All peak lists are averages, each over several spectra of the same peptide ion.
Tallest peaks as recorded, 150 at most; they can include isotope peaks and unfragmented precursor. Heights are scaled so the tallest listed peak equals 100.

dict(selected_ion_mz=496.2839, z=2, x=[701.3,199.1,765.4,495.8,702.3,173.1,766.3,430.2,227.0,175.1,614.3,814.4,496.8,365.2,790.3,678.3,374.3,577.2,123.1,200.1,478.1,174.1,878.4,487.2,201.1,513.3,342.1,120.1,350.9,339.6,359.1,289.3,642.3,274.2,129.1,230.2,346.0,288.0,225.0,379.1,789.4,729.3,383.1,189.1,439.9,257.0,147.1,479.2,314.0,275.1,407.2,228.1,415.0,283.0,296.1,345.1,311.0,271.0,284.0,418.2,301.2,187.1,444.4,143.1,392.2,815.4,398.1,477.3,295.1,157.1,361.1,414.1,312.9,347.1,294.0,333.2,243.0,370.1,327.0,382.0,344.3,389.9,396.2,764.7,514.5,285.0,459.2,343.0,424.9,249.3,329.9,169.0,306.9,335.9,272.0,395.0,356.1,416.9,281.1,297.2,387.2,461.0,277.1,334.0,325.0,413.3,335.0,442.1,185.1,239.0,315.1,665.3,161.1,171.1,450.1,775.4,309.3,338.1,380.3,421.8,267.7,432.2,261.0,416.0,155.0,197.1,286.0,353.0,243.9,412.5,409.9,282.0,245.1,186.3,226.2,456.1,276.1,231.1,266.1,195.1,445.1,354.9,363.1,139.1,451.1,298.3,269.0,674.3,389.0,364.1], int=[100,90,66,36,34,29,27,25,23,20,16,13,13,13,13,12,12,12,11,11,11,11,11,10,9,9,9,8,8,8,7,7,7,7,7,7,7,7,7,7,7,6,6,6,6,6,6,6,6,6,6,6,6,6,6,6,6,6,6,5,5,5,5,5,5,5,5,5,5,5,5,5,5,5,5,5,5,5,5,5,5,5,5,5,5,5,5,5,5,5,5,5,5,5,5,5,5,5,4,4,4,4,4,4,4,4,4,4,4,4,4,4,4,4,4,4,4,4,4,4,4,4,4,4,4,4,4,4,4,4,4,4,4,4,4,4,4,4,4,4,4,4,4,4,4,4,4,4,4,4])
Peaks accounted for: 199.1 is a2, 765.4 is y7, 766.3 is y7 M+1, 430.2 is y4, 227.0 is b2, 175.1 is y1, 678.3 is y6, 374.3 is y7-H2O 2+, 577.2 is y5, 878.4 is y8, 487.2 is prec-H2O 2+, 342.1 is y3-NH3, 359.1 is y3, 288.0 is y2
Rank 1: LLSTM(+15.99)AAIR 0.99
Mods: oxidation on M5; Chemical formula: C42H78N12O13S; Theoretical neutral mass: 990.5532 Da

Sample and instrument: Biological source: Zea mays. Peptide fragmentation: HCD. Fragment masses are of low resolution, good to about 0.5 m/z.